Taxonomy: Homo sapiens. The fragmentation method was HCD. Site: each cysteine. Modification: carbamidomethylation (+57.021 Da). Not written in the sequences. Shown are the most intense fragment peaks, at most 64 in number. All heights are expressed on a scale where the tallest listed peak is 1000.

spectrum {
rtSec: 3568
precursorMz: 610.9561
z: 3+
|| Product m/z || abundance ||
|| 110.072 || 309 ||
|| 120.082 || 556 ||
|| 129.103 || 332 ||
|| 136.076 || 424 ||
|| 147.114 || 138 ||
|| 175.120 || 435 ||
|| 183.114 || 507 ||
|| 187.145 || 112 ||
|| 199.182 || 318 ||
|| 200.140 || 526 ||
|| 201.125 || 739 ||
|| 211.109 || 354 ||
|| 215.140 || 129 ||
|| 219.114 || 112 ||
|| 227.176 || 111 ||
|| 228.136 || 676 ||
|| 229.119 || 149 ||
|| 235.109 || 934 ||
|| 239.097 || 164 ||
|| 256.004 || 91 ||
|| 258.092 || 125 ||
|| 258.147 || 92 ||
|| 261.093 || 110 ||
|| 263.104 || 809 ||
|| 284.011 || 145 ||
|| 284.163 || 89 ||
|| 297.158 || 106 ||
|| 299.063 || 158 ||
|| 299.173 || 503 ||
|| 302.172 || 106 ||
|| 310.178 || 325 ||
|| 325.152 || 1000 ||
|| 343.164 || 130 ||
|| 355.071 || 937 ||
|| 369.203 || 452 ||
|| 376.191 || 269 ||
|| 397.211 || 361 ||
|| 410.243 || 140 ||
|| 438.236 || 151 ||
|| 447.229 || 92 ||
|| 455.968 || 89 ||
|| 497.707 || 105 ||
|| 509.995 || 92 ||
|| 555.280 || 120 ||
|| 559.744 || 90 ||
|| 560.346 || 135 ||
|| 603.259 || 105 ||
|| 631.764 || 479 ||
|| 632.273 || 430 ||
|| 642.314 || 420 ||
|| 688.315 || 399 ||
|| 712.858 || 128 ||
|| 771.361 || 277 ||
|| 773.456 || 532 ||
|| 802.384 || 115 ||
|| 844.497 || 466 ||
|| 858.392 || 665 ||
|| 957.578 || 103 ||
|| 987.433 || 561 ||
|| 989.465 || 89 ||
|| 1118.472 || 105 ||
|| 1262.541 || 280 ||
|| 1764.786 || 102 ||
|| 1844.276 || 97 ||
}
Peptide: EVNLLGSMESESWGHR
Est. probability: 99%
Modified residues: none
Elemental formula: C77H119N23O27S
Error: +5.4 ppm
Protein: KN motif and ankyrin repeat domain-containing protein 4 (KANK4, Q5T7N3)
Position in protein: 433-448
Protein's organism: Homo sapiens
Measured neutral mass: 1829.846 Da
Labelled peaks:
immonium H: 110.072
y1: 175.120
a2: 201.125
b2-18: 211.109
b2: 229.119
internal-LGS: 258.147
b3-18: 325.152
b3: 343.164
y3: 369.203
b4-18: 438.236
y4: 555.280
y9^2: 559.744
y10^2: 603.259
y11^2: 631.764
y5: 642.314
y12^2: 688.315
y6: 771.361
y7: 858.392
y8: 987.433
y9: 1118.472
y11: 1262.541